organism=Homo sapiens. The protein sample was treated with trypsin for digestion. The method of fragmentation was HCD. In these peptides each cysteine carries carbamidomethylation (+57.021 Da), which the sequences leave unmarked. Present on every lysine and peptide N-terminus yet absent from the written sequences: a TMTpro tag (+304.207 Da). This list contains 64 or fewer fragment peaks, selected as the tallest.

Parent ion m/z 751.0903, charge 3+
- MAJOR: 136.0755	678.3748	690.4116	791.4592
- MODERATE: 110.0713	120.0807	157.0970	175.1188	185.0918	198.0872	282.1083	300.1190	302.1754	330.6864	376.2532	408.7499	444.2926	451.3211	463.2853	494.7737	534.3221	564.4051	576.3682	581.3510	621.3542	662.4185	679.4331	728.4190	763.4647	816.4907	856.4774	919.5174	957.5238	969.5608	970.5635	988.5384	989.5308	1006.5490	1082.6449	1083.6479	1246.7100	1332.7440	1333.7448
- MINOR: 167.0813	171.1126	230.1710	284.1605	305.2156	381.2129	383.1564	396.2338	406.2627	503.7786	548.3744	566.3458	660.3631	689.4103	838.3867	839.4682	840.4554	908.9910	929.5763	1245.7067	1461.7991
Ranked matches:
- TQSGLQSYLLQFHGLVR 0.99
Chemical formula: C96[13C]7H164N26[15N]2O28 | Mass error: +2.0 ppm | Bond coverage: 15 of 16 | Species: Homo sapiens | Measured neutral mass: 2250.249 Da
Peak assignments:
y1 175.12
y4 444.29
y5 581.35
y6 728.42
y7 856.48
y8 969.56
y9 1082.64
y10 1245.71
y11 1332.74
b1 406.26
b2 534.32
b3 621.35
b4 678.37
b5 791.46
b6 919.52
b7 1006.55
b15++ 989.53
b4-H2O 660.36
b7-H2O 988.54
a5 763.46
internal GL 171.11
H immonium 110.07
F immonium 120.08
Y immonium 136.08
whole tag 305.22
y8 isotope 970.56
y9 isotope 1083.65